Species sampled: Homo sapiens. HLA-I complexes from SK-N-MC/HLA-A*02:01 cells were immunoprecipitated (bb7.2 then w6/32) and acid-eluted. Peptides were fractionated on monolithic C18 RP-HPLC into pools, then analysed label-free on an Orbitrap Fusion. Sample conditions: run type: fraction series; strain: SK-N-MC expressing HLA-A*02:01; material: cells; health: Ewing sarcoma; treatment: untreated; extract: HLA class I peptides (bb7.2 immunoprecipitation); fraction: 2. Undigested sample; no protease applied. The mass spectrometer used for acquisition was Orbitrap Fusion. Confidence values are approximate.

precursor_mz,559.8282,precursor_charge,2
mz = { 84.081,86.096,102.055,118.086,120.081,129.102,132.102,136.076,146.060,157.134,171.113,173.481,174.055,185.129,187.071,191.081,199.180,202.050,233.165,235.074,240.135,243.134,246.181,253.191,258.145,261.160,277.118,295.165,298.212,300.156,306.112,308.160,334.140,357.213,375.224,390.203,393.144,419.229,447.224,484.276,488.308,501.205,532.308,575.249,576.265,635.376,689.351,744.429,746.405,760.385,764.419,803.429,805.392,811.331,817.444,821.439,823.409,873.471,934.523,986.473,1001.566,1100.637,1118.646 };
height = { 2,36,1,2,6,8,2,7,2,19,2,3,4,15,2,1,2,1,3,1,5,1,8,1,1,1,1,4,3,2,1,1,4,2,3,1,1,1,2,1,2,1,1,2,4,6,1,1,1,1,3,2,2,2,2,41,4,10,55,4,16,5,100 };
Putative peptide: ALIADFLSGLV (confidence 0.99)
Formula: C53H87N11O15
Calculated mass: 1117.6383 Da
Precursor mass error: +3.2 ppm
Protein: Plasmanylethanolamine desaturase 1 (PEDS1, A5PLL7)
Assigned peaks: p = 1118.646, y9 = 934.523, y8 = 821.439, immonium L/I = 86.096, a2 = 157.134, b10 = 1001.566, b2 = 185.129, immonium F = 120.081, y6 = 635.376, int LSG-H2O = 240.135, int ADF = 334.140, b3 = 298.212, int FL-CO = 233.165, y4 = 375.224, int AD = 187.071, int IAD = 300.156, int IADF = 447.224, y1 = 118.086, y5 = 488.308, y4-H2O = 357.213, y8-H2O = 803.429, int GL = 171.113, b7 = 744.429, int FL = 261.160, b5 = 484.276, int LSG = 258.145